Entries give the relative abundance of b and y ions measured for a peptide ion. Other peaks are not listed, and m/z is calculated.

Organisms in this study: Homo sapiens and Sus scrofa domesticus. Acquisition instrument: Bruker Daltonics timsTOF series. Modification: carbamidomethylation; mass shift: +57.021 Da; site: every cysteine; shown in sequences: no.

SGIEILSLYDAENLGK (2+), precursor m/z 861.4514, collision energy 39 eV
258.145 53 b3
387.187 55 b4
431.261 40 y4
500.271 39 b5
560.304 19 y5
613.356 43 b6
631.341 40 y6
700.388 29 b7
746.368 12 y7
813.472 28 b8
909.431 100 y8
976.535 26 b9
1022.515 38 y9
1109.547 49 y10
1222.631 16 y11
1335.715 20 y12
1464.758 12 y13

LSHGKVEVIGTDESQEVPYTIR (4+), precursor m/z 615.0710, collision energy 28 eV
325.187 58 y5++
389.251 31 y3
552.314 65 y4
649.367 100 y5
683.354 41 b13++
726.870 54 b14++
748.435 47 y6
751.410 24 b7
963.562 46 b9
1121.631 28 b11
1236.658 17 b12

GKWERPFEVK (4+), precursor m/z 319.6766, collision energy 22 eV
246.181 31 y2
372.203 14 b3
375.224 27 y3
388.227 100 y6++
451.238 97 b7++
501.246 53 b4
565.293 27 b9++
619.345 40 y5
657.347 34 b5
754.399 40 b6
901.468 51 b7

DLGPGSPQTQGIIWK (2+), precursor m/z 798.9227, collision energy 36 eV
229.118 39 b2
286.140 90 b3
333.192 75 y2
440.214 61 b5
446.276 64 y3
527.246 81 b6
616.382 100 y5
624.299 57 b7
744.440 96 y6
845.488 37 y7
981.464 67 b10
1070.599 59 y9
1151.569 27 b12
1157.631 22 y10
1214.653 68 y11
1264.653 51 b13
1368.727 22 y13

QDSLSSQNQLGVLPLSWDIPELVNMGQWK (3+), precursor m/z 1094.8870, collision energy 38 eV
333.192 100 y2
444.209 46 b4
518.272 52 y4
601.305 94 y10++
657.847 58 y11++
763.356 58 y6
860.374 69 b8
862.424 22 y7
956.985 67 y16++
1013.527 66 y17++
1091.572 52 y19++
1101.517 23 b10
1148.114 56 y20++
1201.603 28 y10
1257.607 84 b12
1370.691 18 b13

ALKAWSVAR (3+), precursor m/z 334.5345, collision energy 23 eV
345.224 55 y3
384.261 85 b4
409.238 70 y7++
414.242 57 b8++
432.257 75 y4
570.340 51 b5
618.336 100 y5
657.372 50 b6
689.373 84 y6

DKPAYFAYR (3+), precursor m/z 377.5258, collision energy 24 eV
278.648 3 y4++
338.182 31 y2
341.182 22 b3
409.219 63 y3
412.219 15 b4
556.288 100 y4
575.282 19 b5
719.351 10 y5
790.388 22 y6

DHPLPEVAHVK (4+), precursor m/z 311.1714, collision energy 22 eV
246.181 62 y2
253.093 52 b2
350.146 49 b3
383.240 48 y3
454.277 56 y4
463.230 100 b4
553.346 30 y5
682.388 91 y6

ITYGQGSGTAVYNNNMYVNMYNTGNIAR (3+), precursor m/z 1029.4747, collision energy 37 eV
530.305 49 y5
563.282 25 b5
577.275 57 y10++
631.352 65 y6
708.340 40 y12++
745.395 76 y7
764.357 75 b8
865.405 25 b9
908.458 10 y8
936.442 98 b10
944.925 57 y16++
1026.457 100 y17++
1039.499 36 y9
1153.542 38 y10
1190.544 77 y21++
1198.574 52 b12
1252.610 25 y11
1415.674 42 y12

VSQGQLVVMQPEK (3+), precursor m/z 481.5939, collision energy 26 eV
366.191 28 y6++
373.208 53 y3
472.268 65 y8++
500.246 56 b5
501.267 30 y4
613.330 88 b6
632.307 87 y5
712.399 43 b7
731.376 100 y6
830.444 40 y7
943.528 68 y8
1128.608 48 y10

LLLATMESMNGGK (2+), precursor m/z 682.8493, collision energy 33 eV
227.175 31 b2
340.259 64 b3
375.199 56 y4
411.297 77 b4
506.239 32 y5
512.344 74 b5
593.271 100 y6
643.385 68 b6
722.314 51 y7
772.427 48 b7
853.354 47 y8
954.402 51 y9
1025.439 53 y10
1138.523 70 y11